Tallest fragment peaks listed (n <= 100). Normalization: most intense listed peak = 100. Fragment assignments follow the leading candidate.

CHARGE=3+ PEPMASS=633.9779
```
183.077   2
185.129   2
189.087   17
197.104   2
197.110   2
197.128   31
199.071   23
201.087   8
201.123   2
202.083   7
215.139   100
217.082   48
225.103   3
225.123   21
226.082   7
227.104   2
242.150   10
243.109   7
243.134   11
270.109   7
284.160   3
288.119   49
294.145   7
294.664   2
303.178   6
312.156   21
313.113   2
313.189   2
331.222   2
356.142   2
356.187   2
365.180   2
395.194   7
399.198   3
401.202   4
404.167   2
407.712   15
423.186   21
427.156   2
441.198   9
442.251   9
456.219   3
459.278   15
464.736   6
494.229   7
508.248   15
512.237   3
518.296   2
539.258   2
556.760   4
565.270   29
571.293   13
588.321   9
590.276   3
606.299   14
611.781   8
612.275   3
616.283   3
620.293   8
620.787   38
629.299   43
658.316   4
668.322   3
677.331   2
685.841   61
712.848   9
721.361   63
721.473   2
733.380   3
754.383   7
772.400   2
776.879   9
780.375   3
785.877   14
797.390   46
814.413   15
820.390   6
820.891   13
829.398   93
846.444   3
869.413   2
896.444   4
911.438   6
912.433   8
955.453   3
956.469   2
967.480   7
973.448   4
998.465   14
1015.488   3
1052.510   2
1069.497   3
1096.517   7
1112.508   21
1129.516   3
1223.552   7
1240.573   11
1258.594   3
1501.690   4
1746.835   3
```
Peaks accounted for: 331.222 -> y2+ +RR, 459.278 -> y3+ +Q, 588.321 -> y4+ +E, 294.664 -> y4++, 814.413 -> y6+ +PE, 407.712 -> y6++, 464.736 -> y7++ +N, 1015.488 -> y8+ +S, 508.248 -> y8++, 565.270 -> y9++ +N, 629.299 -> y10++ +Q, 685.841 -> y11++ +L, 721.361 -> y12++ +A, 785.877 -> y13++ +E, 829.398 -> y14++ +S, 243.134 -> b2+ +EL, 442.251 -> y3-NH3+, 571.293 -> y4-NH3+, 797.390 -> y6-NH3+, 399.198 -> y6-NH3++, 911.438 -> y7-NH3+, 456.219 -> y7-NH3++, 998.465 -> y8-NH3+, 1112.508 -> y9-NH3+, 556.760 -> y9-NH3++, 1240.573 -> y10-NH3+, 620.293 -> y10-H2O++, 620.787 -> y10-NH3++, 677.331 -> y11-NH3++, 712.848 -> y12-NH3++, 776.879 -> y13-H2O++, 820.390 -> y14-H2O++, 820.891 -> y14-NH3++, 225.123 -> b2-H2O+, 312.156 -> b3-H2O+, 441.198 -> b4-H2O+, 512.237 -> b5-H2O+, 215.139 -> a2+, 183.077 -> EA-H2O internal, 185.129 -> AL internal, 189.087 -> SE-CO internal, 199.071 -> SE-H2O internal, 201.087 -> EA internal, 201.123 -> LS internal, 202.083 -> NS internal, 217.082 -> SE internal, 227.104 -> PE internal, 242.150 -> LQ internal, 243.109 -> QN internal, 270.109 -> SEA-H2O internal, 288.119 -> SEA internal, 313.189 -> ALQ internal, 356.142 -> PEE internal, 401.202 -> LSEA internal
First choice: ELSEALQNSNPEEQRR 99%
Theoretical neutral mass: 1898.9082 Da; Precursor error: +1.9 ppm; Share of listed intensity explained: 81%; Cleavages seen: 12 of 15; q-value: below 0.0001; Precursor neutral mass: 1898.912 Da; Order not fixed by the main ion series: E1-L2, P11-E12

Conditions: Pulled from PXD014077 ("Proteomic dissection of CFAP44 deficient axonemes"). Material from Leishmania mexicana MHOM/GT/2001/U1103 was analysed. The study asks how loss of the axonemal protein CFAP44 changes the protein composition of the Leishmania mexicana flagellar axoneme. Flagellar skeletons were purified from CFAP44 knockout promastigotes and the parental Cas9 T7 line and compared by label-free quantitative proteomics. Peptides were generated by digestion with trypsin. MS/MS on Q Exactive, fragmentation by HCD.